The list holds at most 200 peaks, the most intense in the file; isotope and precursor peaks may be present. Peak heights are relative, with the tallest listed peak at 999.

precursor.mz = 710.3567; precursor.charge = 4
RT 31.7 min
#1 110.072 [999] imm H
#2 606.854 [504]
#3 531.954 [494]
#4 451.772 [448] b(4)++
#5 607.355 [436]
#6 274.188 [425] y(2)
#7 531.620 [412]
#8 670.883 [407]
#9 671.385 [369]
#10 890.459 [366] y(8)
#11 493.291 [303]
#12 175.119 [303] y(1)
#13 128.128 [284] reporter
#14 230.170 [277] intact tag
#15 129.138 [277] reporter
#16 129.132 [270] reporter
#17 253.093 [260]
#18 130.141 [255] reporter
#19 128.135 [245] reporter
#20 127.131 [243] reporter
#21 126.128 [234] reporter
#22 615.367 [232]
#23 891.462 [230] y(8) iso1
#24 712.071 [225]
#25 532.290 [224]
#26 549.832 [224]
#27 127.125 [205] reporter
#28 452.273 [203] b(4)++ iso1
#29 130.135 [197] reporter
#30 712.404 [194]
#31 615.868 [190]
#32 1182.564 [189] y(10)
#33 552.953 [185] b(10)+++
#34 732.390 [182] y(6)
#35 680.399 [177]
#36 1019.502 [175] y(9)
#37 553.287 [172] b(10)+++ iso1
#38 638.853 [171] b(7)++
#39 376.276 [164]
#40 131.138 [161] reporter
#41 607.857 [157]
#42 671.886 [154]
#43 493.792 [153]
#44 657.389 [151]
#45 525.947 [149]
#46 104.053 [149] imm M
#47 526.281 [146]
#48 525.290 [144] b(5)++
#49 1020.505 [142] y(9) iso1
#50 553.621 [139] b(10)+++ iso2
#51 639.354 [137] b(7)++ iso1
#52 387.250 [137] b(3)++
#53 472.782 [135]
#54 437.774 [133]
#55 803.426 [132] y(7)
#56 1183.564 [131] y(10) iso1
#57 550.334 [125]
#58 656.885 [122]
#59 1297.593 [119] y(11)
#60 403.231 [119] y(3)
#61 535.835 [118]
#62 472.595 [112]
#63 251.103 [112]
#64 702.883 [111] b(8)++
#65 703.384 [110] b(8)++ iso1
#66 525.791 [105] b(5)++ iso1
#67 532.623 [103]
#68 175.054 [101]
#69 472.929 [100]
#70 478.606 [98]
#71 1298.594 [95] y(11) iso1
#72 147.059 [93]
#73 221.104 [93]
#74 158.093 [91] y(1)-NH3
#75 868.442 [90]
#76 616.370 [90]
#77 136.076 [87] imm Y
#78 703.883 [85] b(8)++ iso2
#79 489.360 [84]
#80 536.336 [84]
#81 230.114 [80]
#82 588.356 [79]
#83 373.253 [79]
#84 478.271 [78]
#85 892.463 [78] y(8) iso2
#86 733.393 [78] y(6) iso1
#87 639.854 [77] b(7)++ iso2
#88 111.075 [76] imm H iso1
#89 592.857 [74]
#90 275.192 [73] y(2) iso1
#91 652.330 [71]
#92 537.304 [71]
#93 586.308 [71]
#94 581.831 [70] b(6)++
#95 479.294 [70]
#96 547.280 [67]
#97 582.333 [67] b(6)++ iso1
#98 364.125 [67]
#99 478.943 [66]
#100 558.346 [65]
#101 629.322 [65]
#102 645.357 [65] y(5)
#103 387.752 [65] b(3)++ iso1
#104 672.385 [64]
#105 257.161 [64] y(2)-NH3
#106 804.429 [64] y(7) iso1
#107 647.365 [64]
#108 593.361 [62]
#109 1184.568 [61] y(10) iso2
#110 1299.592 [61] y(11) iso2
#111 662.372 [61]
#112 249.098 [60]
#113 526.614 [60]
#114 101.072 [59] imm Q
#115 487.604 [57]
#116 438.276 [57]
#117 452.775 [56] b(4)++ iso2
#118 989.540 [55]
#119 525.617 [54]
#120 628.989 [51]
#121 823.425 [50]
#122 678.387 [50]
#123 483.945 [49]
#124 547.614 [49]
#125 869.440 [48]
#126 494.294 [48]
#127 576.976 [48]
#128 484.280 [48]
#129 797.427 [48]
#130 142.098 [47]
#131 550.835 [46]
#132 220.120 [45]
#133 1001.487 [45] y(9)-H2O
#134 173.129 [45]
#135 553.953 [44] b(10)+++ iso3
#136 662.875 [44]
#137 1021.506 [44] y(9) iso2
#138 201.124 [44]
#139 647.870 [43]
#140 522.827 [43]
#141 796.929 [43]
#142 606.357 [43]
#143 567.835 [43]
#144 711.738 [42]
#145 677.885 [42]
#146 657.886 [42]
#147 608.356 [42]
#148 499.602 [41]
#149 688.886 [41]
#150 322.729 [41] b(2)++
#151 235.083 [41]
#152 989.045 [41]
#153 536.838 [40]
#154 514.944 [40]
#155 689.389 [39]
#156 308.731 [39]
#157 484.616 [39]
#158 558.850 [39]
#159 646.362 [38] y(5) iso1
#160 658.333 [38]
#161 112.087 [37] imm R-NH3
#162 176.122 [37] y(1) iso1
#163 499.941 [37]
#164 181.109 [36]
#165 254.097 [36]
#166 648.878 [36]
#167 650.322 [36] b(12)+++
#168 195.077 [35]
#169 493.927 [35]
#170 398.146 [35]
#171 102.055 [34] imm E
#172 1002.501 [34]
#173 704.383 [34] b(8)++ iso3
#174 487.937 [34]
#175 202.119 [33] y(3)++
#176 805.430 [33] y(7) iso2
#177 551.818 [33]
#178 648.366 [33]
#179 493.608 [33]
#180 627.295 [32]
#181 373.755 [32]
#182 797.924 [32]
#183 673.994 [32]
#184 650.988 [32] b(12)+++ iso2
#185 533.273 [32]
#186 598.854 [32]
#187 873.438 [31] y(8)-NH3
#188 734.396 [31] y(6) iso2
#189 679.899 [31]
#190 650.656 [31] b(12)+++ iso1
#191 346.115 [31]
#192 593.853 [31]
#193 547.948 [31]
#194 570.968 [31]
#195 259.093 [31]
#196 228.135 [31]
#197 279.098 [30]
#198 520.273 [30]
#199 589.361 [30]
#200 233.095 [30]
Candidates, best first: {"[+229.1629]-GK[+229.1629]EEM[+15.9949]LNQHDYESASLQ[+0.9840]EVR": "firm"}
Modifications: a TMT 6/10/11-plex tag on the N-terminus, a TMT 6/10/11-plex tag on K2, oxidation on M5 and deamidation on Q17
Theoretical neutral mass: 2837.3907 Da
Mass error: +2.4 ppm
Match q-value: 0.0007
Organism: Mus musculus
Neutral mass: 2837.398 Da
Order taken from the database: G1-K2, L16-Q17

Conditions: The sample originates from Mus musculus. Sample details: strain: C57BL/6 background; material: tibialis anterior muscle; health: mixed: healthy and Duchenne muscular dystrophy models; multiplexed genotypes: wild type, mdx, mdx52 (3 mice each); fraction: IEF fraction 42. Digestion of the proteins employed trypsin. Instrument: Q Exactive; fragmentation: HCD.